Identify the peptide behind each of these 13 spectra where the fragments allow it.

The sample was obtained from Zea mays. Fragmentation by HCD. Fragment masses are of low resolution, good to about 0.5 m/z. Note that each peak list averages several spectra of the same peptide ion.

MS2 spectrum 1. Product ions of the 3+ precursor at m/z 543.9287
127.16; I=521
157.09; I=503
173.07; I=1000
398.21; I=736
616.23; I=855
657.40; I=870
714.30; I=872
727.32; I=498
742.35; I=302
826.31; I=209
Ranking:
1) ATGSSGPDNEVPKGDAK | 90%
Monoisotopic mass: 1628.7642 Da
Explained intensity: 51%
Fragment annotation: 714.30 (y7+); 657.40 (y13++); 173.07 (b2+ +AT); 742.35 (b16++); 826.31 (y8-NH3+)

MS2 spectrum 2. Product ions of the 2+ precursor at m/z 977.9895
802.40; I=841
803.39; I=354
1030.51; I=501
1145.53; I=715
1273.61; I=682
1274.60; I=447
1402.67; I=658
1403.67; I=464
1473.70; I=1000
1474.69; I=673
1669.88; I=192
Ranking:
1) ADVPVAEQDEVSQALLDR | 90%
Monoisotopic mass: 1953.9643 Da
Explained intensity: 100%
Fragment annotation: 802.40 (y7+); 1030.51 (y9+ +EV); 1145.53 (y10+ +D); 1273.61 (y11+ +Q); 1402.67 (y12+ +E); 1473.70 (y13+ +A); 1669.88 (y15+ +PV); 803.39 (y7+ isotope); 1274.60 (y11+ isotope); 1403.67 (y12+ isotope); 1474.69 (y13+ isotope)

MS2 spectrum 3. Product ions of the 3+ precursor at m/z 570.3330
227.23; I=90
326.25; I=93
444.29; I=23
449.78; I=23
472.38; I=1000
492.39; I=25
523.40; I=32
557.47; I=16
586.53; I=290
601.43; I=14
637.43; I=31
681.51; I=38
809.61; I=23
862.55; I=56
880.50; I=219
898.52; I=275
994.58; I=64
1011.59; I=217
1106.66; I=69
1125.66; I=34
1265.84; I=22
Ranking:
1) EADKPIDELLLALLR | 90%
Monoisotopic mass: 1707.9771 Da
Explained intensity: 76%
Fragment annotation: 472.38 (y4+); 1265.84 (y11+); 444.29 (b4+); 898.52 (b8+); 449.78 (b8++); 1011.59 (b9+ +L); 681.51 (y6-NH3+); 523.40 (b5-H2O+); 637.43 (b6-NH3+); 880.50 (b8-H2O+); 994.58 (b9-NH3+); 1106.66 (b10-H2O+)

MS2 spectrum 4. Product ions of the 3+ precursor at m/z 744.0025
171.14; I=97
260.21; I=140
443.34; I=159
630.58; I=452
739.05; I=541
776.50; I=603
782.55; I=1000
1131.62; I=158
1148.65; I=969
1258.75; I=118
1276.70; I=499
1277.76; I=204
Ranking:
1) EDYVC[Carbamidomethyl]SSIQGSLDQSEREK | 90%
Monoisotopic mass: 2228.9856 Da
Explained intensity: 83%
Fragment annotation: 776.50 (y6+); 1148.65 (y10+); 1276.70 (y11+ +Q); 739.05 (y13++ +SI); 782.55 (y14++ +S); 1131.62 (y10-NH3+); 1258.75 (y11-H2O+); 1277.76 (y11+ isotope)

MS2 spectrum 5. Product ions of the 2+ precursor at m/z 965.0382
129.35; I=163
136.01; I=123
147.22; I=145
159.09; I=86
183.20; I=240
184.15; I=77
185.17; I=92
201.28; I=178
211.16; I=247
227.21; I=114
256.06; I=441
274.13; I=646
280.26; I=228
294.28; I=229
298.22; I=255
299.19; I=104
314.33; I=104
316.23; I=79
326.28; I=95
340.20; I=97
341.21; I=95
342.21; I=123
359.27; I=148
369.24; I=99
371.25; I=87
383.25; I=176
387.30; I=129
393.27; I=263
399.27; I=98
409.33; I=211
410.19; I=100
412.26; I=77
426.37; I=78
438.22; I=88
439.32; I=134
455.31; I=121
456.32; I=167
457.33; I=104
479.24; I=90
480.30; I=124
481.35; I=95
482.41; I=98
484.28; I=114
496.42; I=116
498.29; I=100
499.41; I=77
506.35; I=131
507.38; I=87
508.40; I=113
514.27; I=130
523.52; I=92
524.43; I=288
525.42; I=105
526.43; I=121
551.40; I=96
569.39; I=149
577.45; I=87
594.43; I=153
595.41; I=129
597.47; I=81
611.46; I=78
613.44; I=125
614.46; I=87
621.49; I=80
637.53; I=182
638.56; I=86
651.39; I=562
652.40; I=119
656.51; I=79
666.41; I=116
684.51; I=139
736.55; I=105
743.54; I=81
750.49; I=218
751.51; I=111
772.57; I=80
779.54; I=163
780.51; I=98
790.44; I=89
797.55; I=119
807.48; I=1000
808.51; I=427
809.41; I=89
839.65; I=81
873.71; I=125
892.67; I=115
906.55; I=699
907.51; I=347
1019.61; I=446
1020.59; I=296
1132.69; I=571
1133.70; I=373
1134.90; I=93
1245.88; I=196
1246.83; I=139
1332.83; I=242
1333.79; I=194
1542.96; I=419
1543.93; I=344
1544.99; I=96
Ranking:
1) ASDLPLSILIVGVGNADFK | 99%
Monoisotopic mass: 1928.0619 Da
Explained intensity: 60%
Fragment annotation: 147.22 (y1+ +K); 294.28 (y2+ +F); 409.33 (y3+ +D); 480.30 (y4+ +A); 594.43 (y5+ +N); 651.39 (y6+ +G); 750.49 (y7+ +V); 807.48 (y8+ +G); 906.55 (y9+ +V); 1019.61 (y10+ +I); 1132.69 (y11+ +L); 1245.88 (y12+ +I); 1332.83 (y13+ +S); 1542.96 (y15+ +PL); 159.09 (b2+ +AS); 274.13 (b3+ +D); 387.30 (b4+ +L); 484.28 (b5+ +P); 597.47 (b6+ +L); 684.51 (b7+ +S); 797.55 (b8+ +I); 790.44 (y8-NH3+); 256.06 (b3-H2O+); 369.24 (b4-H2O+); 666.41 (b7-H2O+); 779.54 (b8-H2O+); 892.67 (b9-H2O+); 359.27 (a4+); 456.32 (a5+); 569.39 (a6+); 656.51 (a7+); 652.40 (y6+ isotope); 751.51 (y7+ isotope); 780.51 (b8-H2O+ isotope); 808.51 (y8+ isotope); 907.51 (y9+ isotope); 1020.59 (y10+ isotope); 1133.70 (y11+ isotope); 1246.83 (y12+ isotope); 1333.79 (y13+ isotope); 1543.93 (y15+ isotope)

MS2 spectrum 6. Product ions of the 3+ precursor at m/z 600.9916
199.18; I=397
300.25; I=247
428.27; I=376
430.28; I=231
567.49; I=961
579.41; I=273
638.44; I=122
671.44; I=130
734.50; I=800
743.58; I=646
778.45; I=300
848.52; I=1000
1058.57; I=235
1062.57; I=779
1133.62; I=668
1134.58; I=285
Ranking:
1) ALLELGAADVNHPAGPAGK | 60%
2) another sequence or form | 40%
Fragment annotation: 734.50 (y8+); 848.52 (y9+ +N); 1062.57 (y11+ +DV); 1133.62 (y12+ +A); 567.49 (y12++); 743.58 (y16-H2O++); 579.41 (b6-H2O+ or y7-H2O+); 1134.58 (y12+ isotope)

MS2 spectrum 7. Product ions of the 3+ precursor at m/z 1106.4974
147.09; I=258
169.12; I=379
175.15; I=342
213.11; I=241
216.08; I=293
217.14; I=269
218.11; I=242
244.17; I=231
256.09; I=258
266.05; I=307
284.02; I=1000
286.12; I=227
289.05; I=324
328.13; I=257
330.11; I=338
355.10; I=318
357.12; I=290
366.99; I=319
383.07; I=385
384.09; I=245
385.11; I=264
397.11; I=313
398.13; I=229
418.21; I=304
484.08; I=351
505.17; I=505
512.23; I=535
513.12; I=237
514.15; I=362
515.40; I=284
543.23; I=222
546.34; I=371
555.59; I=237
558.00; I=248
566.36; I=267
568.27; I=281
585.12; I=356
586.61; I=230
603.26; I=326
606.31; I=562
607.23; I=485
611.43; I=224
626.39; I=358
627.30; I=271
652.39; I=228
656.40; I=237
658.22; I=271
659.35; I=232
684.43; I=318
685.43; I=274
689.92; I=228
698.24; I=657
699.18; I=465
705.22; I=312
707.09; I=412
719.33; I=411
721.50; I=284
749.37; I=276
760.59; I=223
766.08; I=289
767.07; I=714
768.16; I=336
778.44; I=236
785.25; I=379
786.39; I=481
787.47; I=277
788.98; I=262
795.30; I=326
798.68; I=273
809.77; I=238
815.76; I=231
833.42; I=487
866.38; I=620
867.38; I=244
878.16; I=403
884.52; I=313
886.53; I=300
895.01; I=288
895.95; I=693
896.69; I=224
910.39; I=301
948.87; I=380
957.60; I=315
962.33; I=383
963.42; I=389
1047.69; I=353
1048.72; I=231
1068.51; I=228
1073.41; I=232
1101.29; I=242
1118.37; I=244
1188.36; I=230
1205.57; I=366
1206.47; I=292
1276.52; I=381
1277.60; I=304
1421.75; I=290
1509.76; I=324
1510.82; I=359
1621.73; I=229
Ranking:
1) DPAVEDASVTNNVTN[Deamidated]PASEEANEENLTSEAAK | 45%
2) DPAVEDASVTNNVTNPASEEAN[Deamidated]EENLTSEAAK | 20%
3) DPAVEDASVTNN[Deamidated]VTNPASEEANEENLTSEAAK | 15%
4) DPAVEDASVTN[Deamidated]NVTNPASEEANEENLTSEAAK | 15%
Fragment annotation under the best match: 147.09 (y1+ +K); 218.11 (y2+ +A); 289.05 (y3+ +A); 418.21 (y4+ +E); 505.17 (y5+ +S); 606.31 (y6+ +T); 719.33 (y7+ +L); 833.42 (y8+ +N); 962.33 (y9+ +E); 546.34 (y10++ +E); 1205.57 (y11+ +N); 603.26 (y11++); 1276.52 (y12+ +A); 1621.73 (y15+ +SEE); 213.11 (b2+ +DP); 284.02 (b3+ +A); 383.07 (b4+ +V); 512.23 (b5+ +E); 698.24 (b7+ +DA); 785.25 (b8+ +S); 1073.41 (y10-H2O+); 886.53 (y17-H2O++); 266.05 (b3-H2O+); 256.09 (a3+); 513.12 (b5+ isotope); 1206.47 (y11+ isotope); 1277.60 (y12+ isotope)

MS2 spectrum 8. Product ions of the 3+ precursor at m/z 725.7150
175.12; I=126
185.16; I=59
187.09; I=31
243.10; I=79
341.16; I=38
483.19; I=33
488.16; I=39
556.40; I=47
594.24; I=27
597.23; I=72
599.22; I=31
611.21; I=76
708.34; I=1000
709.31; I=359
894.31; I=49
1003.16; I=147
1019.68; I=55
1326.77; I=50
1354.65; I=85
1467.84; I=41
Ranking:
1) AVDDNRGPSPFVVIPEAVHR | 90%
Monoisotopic mass: 2174.1232 Da
Explained intensity: 80%
Fragment annotation: 175.12 (y1+ +R); 611.21 (y5+); 708.34 (y6+ +P); 1019.68 (y9+ +VVI); 1003.16 (y18++); 1354.65 (b13+); 1467.84 (b14+ +I); 594.24 (y5-NH3+); 894.31 (b9-H2O+); 709.31 (y6+ isotope)

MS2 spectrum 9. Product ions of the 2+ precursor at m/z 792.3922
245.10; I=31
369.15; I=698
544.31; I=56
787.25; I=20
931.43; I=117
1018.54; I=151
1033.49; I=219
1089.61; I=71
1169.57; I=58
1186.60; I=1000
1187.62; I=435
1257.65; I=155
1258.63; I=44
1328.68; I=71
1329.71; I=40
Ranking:
1) ALAAAPASGDSQSGPQR | 90%
Monoisotopic mass: 1582.7699 Da
Explained intensity: 69%
Fragment annotation: 544.31 (y5+); 931.43 (y9+); 1018.54 (y10+ +S); 1089.61 (y11+ +A); 1186.60 (y12+ +P); 1257.65 (y13+ +A); 1328.68 (y14+ +A); 1169.57 (y12-NH3+); 1187.62 (y12+ isotope); 1258.63 (y13+ isotope); 1329.71 (y14+ isotope)

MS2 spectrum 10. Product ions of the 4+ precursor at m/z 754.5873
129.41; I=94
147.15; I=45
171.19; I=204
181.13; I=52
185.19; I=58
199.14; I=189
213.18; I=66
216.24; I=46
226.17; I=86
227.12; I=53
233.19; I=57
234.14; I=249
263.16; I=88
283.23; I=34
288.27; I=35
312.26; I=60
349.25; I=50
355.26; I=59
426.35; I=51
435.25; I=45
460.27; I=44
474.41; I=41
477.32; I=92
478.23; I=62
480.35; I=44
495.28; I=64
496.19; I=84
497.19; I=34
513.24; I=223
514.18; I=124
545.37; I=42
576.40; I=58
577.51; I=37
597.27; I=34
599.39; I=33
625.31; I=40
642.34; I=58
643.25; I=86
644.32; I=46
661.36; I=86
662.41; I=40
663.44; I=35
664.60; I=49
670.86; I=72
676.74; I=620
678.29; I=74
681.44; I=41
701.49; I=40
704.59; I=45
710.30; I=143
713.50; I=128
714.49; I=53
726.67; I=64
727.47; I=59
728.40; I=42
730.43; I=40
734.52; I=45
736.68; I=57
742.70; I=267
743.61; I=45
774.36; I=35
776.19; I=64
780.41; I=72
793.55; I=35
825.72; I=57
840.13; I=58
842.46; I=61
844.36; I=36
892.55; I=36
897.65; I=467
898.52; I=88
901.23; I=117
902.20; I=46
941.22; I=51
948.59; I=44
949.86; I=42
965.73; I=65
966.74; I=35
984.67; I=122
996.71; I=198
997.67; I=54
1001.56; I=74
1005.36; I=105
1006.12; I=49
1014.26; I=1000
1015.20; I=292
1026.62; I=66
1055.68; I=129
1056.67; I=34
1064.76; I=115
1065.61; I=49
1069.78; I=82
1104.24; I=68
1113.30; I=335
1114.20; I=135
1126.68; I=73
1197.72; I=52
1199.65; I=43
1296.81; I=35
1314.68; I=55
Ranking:
1) ENGDDM[Oxidation]IPTPENYRPEDALEHVQDSK | 99%
Monoisotopic mass: 3014.3200 Da
Explained intensity: 43%
Fragment annotation: 147.15 (y1+ +K); 234.14 (y2+ +S); 349.25 (y3+ +D); 477.32 (y4+ +Q); 576.40 (y5+ +V); 713.50 (y6+ +H); 842.46 (y7+ +E); 1026.62 (y9+ +AL); 901.23 (y15++); 965.73 (y16++ +E); 1014.26 (y17++ +P); 676.74 (y17+++); 1064.76 (y18++ +T); 710.30 (y18+++); 1113.30 (y19++ +P); 742.70 (y19+++); 678.29 (b6+); 1055.68 (y18-H2O++); 226.17 (b2-H2O+); 513.24 (b5-H2O+); 661.36 (b6-NH3+); 662.41 (b6-NH3+ isotope); 714.49 (y6+ isotope)

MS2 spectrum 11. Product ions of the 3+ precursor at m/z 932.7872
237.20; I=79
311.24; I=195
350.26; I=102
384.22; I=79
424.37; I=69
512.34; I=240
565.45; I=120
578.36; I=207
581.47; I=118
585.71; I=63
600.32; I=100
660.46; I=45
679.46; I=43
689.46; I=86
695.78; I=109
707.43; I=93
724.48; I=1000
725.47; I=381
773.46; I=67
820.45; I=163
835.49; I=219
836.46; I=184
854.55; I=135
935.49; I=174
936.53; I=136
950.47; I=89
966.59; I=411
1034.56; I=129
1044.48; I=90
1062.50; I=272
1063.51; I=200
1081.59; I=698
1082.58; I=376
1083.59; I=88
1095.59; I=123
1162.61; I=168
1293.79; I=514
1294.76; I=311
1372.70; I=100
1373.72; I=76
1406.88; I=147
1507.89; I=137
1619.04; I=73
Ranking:
1) AMSM[Oxidation]YGYEIVQTLIVDIEPDEHVK | 60%
2) AM[Oxidation]SMYGYEIVQTLIVDIEPDEHVK | 30%
Fragment annotation under the best match: 512.34 (y4+); 724.48 (y6+ +PD); 966.59 (y8+ +IE); 1081.59 (y9+ +D); 1293.79 (y11+ +IV); 1406.88 (y12+ +L); 1507.89 (y13+ +T); 600.32 (b5+); 820.45 (b7+ +GY); 1062.50 (b9+ +EI); 581.47 (b10++ +V); 707.43 (y6-NH3+); 835.49 (y7-H2O+); 1162.61 (y10-H2O+); 1619.04 (y14-NH3+); 1044.48 (b9-H2O+); 1372.70 (b12-H2O+); 1034.56 (a9+); 695.78 (b12++ or y12-NH3++); 725.47 (y6+ isotope); 1063.51 (b9+ isotope); 1082.58 (y9+ isotope); 1294.76 (y11+ isotope); 1373.72 (b12-H2O+ isotope)

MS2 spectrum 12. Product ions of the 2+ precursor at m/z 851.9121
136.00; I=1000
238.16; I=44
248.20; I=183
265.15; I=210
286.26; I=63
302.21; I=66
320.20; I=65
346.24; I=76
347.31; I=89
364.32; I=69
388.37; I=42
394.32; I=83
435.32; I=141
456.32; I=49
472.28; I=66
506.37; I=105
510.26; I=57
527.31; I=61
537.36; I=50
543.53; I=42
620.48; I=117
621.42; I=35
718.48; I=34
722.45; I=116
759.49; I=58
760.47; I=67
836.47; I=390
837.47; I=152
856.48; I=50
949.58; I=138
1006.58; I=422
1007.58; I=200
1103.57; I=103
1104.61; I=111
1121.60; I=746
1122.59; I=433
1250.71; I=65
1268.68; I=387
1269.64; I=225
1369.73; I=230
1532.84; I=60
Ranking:
1) AVYTFN[Deamidated]GIDTDGTVTK | 99%
Monoisotopic mass: 1701.8097 Da
Explained intensity: 78%
Fragment annotation: 248.20 (y2+ +TK); 347.31 (y3+ +V); 620.48 (y6+ +DGT); 836.47 (y8+ +DT); 949.58 (y9+ +I); 1006.58 (y10+ +G); 1121.60 (y11+ +N[Deamidated]); 1268.68 (y12+ +F); 1369.73 (y13+ +T); 1532.84 (y14+ +Y); 435.32 (b4+); 1103.57 (y11-H2O+); 1104.61 (y11-NH3+); 1250.71 (y12-H2O+); 136.00 (Y immonium); 621.42 (y6+ isotope); 837.47 (y8+ isotope); 1007.58 (y10+ isotope); 1122.59 (y11+ isotope); 1269.64 (y12+ isotope)

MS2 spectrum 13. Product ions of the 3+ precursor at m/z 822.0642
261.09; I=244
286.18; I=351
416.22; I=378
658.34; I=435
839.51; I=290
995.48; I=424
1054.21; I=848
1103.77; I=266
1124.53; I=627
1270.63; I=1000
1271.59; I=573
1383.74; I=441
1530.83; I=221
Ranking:
1) EEVGEENFFLFGAEAHEIAGLR | 90%
Monoisotopic mass: 2463.1707 Da
Explained intensity: 80%
Fragment annotation: 416.22 (y4+); 658.34 (y6+ +EI); 995.48 (y9+ +EAH); 1270.63 (y12+ +FGA); 1383.74 (y13+ +L); 1530.83 (y14+ +F); 839.51 (y15++ +F); 1054.21 (y19++); 1103.77 (y20++ +V); 1271.59 (y12+ isotope)